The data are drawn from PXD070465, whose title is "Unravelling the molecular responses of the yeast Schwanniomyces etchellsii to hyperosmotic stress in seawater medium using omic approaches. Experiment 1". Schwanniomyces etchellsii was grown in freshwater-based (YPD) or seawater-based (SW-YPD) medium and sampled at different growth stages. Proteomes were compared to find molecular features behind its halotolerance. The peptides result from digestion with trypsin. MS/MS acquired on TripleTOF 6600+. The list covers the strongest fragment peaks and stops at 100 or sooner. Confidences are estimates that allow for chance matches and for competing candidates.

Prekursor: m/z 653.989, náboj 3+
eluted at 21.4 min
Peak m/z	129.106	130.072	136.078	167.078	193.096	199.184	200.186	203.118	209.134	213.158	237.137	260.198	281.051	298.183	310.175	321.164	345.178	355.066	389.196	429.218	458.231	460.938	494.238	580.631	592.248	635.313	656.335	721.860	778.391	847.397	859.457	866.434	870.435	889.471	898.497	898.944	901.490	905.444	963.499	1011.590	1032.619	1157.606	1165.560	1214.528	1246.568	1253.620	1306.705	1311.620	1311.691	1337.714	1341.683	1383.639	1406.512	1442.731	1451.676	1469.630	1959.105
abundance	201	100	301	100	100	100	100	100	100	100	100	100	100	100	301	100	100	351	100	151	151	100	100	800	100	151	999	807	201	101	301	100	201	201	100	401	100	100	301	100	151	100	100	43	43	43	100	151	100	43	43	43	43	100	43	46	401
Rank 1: YGPSLMPGGHPDAWPHIK
Reliability: good
Molecular formula: C91H130N24O23S
Cleavages seen: 8 of 17
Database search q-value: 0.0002
Observed mass: 1958.945 Da
Ions assigned:
ion	m/z
y12^2+	656.335
y13^2+	721.860
y16^3+	580.631
y17^2+	898.944
imm(Y)	136.078
y8	963.499
y14^2+	778.391
y16^2+	870.435
int. PSLM	429.218
a2	193.096
y2	260.198
y10	1157.606